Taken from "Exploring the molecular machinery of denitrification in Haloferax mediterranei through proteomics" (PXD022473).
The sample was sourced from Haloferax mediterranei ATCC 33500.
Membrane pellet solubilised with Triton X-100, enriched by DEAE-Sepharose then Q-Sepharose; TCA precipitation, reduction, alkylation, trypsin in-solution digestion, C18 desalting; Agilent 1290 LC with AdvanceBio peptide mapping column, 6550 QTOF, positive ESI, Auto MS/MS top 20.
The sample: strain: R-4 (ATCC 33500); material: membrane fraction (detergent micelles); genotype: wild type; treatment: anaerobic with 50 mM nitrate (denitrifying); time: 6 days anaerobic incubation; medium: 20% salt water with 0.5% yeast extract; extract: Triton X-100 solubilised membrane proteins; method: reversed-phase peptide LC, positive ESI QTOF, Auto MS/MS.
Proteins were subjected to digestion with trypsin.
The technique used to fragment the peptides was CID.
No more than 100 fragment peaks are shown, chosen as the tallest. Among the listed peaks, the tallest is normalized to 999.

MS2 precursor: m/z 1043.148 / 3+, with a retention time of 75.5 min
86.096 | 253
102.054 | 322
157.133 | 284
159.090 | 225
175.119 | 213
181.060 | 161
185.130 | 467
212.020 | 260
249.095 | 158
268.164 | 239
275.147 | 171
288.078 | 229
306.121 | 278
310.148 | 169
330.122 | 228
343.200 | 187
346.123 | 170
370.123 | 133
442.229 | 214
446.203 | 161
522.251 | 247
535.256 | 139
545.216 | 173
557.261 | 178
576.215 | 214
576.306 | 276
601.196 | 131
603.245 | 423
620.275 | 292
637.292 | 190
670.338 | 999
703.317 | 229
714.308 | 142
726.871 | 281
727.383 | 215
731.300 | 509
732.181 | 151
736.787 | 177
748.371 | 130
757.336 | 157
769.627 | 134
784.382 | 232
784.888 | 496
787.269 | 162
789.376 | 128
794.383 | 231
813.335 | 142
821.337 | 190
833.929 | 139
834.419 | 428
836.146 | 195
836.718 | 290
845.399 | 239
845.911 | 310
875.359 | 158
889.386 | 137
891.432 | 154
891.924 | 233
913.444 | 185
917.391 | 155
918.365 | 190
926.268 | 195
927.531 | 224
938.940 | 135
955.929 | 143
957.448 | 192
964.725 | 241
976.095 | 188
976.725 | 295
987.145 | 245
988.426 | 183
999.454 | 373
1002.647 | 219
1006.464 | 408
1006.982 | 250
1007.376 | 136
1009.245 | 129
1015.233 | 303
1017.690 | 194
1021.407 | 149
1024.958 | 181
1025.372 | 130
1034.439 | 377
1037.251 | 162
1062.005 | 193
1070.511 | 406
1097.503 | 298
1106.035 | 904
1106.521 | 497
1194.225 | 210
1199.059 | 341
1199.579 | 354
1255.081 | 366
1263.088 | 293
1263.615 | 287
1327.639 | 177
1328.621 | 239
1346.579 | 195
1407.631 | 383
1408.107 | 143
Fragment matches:
175.12 → y1
576.31 → y6
913.44 → y9
670.34 → y13 2+
726.87 → y14 2+
784.38 → y15 2+
833.93 → y16 2+
891.43 → y17 2+
1006.46 → y19 2+
1070.51 → y20 2+
1106.04 → y21 2+
1199.06 → y22 2+
1263.09 → y23 2+
1327.64 → y24 2+
1407.63 → y25 2+
185.13 → b2
603.25 → b5
731.30 → b6
917.39 → b7
988.43 → b8
1346.58 → b11
1062.01 → y20-NH3 2+
1097.50 → y21-NH3 2+
157.13 → a2
889.39 → a7
310.15 → internal-HAT
346.12 → internal-TED
86.10 → immonium L/I
102.05 → immonium E
159.09 → immonium W
What it could be:
  LAEC[+57.0215]EQWAQTEDVDLPSIEEHATVGSGR (prob. 99%)
Modifications: carbamidomethylation on C4; Theoretical neutral mass: 3126.4200 Da; Cleavages seen: 16 of 27; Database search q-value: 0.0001; Order not shown by the fragments: L1-A2, T10-E11, P16-E19, E20-A22, T23-G27